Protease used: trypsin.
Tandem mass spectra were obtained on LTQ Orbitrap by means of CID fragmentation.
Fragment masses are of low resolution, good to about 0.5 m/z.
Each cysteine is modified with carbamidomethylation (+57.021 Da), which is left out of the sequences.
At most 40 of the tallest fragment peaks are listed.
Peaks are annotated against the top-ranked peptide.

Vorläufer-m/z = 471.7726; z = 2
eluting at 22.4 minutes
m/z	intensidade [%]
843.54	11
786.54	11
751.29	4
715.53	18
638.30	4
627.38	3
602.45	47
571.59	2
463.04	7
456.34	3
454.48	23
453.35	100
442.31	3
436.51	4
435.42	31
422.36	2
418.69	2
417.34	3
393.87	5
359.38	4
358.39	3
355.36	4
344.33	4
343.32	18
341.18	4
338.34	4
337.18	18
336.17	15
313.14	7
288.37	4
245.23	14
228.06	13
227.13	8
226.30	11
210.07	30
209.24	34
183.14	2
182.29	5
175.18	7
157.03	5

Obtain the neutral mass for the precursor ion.
The neutral mass is 941.531 Da, from (m/z − 1.00728) × 2.

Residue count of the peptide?
It contains 9 residues.

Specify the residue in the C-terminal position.
Arginine (R).

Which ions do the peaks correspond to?
175.18 [y1 +R], 288.37 [y2 +I], 359.38 [y3 +A], 602.45 [y5 +EN], 715.53 [y6 +L], 358.39 [y6²⁺], 786.54 [y7 +A], 393.87 [y7²⁺], 843.54 [y8 +G], 422.36 [y8²⁺], 228.06 [b3 +VGA], 456.34 [y4-NH3], 638.30 [b7-NH3], 442.31 [a5], 627.38 [a7]

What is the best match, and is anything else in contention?
VGALENAIR [99%]

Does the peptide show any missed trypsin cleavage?
Zero missed sites.

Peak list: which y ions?
y1, y2, y3, y5, y6, y7 and y8.

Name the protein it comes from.
Bifunctional purine biosynthesis protein PurH (purH, A0A5D0WJE7, Acetobacterium wieringae), residues 434 to 442.

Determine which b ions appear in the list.
b3.